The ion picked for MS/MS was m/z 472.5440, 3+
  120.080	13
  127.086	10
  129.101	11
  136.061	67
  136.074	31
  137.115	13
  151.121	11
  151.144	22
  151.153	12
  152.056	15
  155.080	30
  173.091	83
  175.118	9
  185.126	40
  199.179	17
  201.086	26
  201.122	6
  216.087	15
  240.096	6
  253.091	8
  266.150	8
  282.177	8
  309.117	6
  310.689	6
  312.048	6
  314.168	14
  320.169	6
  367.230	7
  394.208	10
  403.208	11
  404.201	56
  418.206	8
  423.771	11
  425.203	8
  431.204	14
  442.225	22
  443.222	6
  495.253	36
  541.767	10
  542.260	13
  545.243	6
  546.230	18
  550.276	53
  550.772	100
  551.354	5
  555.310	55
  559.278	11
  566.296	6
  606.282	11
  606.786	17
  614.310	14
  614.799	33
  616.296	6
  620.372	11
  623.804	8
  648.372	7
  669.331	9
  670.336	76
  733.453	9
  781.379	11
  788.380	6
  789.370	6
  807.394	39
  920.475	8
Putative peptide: AEQS[Phospho]LHDLQER[Label:13C(6)15N(4)], high
Mods: phosphorylation on S4 and a heavy SILAC label on R11
Molecular formula: C48[13C]6H89N14[15N]4O24P
Precursor mass error: -1.1 ppm
Explained intensity: 40%
Organism: Homo sapiens
Fragment matches:
173.091,a2
185.126,y1
201.086,b2
314.168,y2
404.201,y6^2
425.203,y3-17
442.225,y3
443.222,y3 isotope
495.253,y8-98^2
555.310,y4
559.278,y9-98^2
623.804,y10-98^2
670.336,y5
807.394,y6
920.475,y7

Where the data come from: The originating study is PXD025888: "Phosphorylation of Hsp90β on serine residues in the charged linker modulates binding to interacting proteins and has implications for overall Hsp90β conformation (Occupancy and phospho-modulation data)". Derived from Homo sapiens. The instrument used was Orbitrap Fusion.